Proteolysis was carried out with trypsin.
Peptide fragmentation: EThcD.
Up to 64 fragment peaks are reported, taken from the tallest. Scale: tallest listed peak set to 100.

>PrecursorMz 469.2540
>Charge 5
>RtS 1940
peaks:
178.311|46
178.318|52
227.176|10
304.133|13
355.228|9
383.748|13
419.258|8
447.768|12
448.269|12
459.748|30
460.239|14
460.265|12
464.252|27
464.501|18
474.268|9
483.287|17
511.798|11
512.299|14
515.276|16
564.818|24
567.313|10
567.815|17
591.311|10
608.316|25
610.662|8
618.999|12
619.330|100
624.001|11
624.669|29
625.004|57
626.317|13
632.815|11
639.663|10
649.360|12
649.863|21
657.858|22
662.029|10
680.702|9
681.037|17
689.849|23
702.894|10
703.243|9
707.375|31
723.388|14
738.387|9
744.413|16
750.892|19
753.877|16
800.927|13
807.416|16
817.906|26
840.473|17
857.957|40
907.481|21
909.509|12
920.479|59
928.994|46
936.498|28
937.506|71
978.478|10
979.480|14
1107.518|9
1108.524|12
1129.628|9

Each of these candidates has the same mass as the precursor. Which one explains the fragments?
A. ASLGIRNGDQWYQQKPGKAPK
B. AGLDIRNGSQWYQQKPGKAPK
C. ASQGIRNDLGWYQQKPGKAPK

The answer is C, ASQGIRNDLGWYQQKPGKAPK.

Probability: 0.99
Interpreted peaks: z(7)++ (355.23); z(8)++ (419.26); c(5) (474.27); z(9)++ (483.29); c(10)++ (515.28); z(10)++ (564.82); c(11)++ (608.32); z(16)+++ (624.00); c(17)+++ (639.66); z(11)++ (657.86); z(18)+++ (680.70); z(18)+++ isotope (681.04); c(12)++ (689.85); z(19)+++ (723.39); c(20)+++ (738.39); c(7) (744.41); c(13)++ (753.88); c(14)++ (817.91)